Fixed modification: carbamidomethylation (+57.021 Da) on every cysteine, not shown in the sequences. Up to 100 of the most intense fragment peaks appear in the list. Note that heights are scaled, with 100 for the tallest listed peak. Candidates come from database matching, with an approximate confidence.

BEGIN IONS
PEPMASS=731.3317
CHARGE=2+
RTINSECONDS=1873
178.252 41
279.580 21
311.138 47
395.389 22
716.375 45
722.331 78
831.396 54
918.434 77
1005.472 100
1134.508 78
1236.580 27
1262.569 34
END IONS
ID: QAQESSDANLNER
Match confidence: 99%
PTMs: none
Formula: C56H92N20O26
Precursor error: -0.2 ppm
Explained intensity: 82%
Backbone bonds with an ion: 6 of 12
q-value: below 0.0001
Taxon: Caenorhabditis elegans
Observed mass: 1460.649 Da
Order not fixed by the main ion series: Q1-A2, A8-R13
What each peak is: b3-NH3 (311.14) | y6 (716.38) | p-H2O 2+ (722.33) | y7 (831.40) | y8 (918.43) | y9 (1005.47) | y10 (1134.51) | y11 (1262.57)

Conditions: The sample derives from Caenorhabditis elegans. Conditions of this sample: material: whole body; genotype: wild type; treatment: Pseudomonas lurida MYb11; time: 12 h post L4 (young adult); medium: peptone-free medium plates. Digestion enzyme: trypsin. Acquisition details: instrument Orbitrap Fusion Lumos, fragmentation HCD.